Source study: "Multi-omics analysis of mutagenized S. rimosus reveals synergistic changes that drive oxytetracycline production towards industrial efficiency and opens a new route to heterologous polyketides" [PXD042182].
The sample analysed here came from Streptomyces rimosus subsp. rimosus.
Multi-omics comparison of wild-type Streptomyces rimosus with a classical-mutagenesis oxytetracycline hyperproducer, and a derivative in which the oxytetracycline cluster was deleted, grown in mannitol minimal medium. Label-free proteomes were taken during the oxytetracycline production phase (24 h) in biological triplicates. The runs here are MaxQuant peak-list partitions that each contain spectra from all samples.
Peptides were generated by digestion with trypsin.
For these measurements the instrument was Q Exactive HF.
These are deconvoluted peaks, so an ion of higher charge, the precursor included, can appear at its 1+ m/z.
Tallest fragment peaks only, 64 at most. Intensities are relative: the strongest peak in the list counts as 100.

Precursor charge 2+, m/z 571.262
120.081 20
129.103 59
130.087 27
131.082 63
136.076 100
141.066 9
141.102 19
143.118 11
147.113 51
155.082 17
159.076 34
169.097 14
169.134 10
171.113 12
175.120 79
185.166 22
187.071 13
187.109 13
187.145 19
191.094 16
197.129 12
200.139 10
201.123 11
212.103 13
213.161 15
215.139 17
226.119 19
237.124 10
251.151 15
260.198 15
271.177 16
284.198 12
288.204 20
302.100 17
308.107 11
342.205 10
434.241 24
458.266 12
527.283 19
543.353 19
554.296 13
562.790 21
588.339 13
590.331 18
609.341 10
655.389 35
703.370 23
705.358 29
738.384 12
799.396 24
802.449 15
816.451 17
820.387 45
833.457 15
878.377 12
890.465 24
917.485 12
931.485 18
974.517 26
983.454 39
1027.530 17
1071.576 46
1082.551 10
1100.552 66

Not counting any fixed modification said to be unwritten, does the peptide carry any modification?
No, none.

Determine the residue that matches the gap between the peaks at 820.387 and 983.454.
Spacing 163.067 -> tyrosine (Y), residue mass 163.063.

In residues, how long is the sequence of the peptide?
Residues: 10.

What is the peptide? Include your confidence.
1. SAYDDGVWTK	0.99

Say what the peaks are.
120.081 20 ?
129.103 59 y1-H2O
130.087 27 y1-NH3
131.082 63 a2
136.076 100 Y immonium
141.066 9 b2-H2O
141.102 19 ?
143.118 11 ?
147.113 51 y1
155.082 17 ?
159.076 34 b2
169.097 14 ?
169.134 10 ?
171.113 12 ?
175.120 79 ?
185.166 22 ?
187.071 13 ?
187.109 13 ?
187.145 19 ?
191.094 16 ?
197.129 12 ?
200.139 10 ?
201.123 11 ?
212.103 13 ?
213.161 15 ?
215.139 17 ?
226.119 19 ?
237.124 10 ?
251.151 15 ?
260.198 15 ?
271.177 16 ?
284.198 12 ?
288.204 20 ?
302.100 17 ?
308.107 11 ?
342.205 10 ?
434.241 24 y3
458.266 12 ?
527.283 19 ?
543.353 19 ?
554.296 13 ?
562.790 21 ?
588.339 13 ?
590.331 18 y5
609.341 10 ?
655.389 35 ?
703.370 23 ?
705.358 29 y6
738.384 12 ?
799.396 24 ?
802.449 15 ?
816.451 17 ?
820.387 45 y7
833.457 15 ?
878.377 12 ?
890.465 24 ?
917.485 12 ?
931.485 18 ?
974.517 26 ?
983.454 39 y8
1027.530 17 ?
1071.576 46 ?
1082.551 10 ?
1100.552 66 ?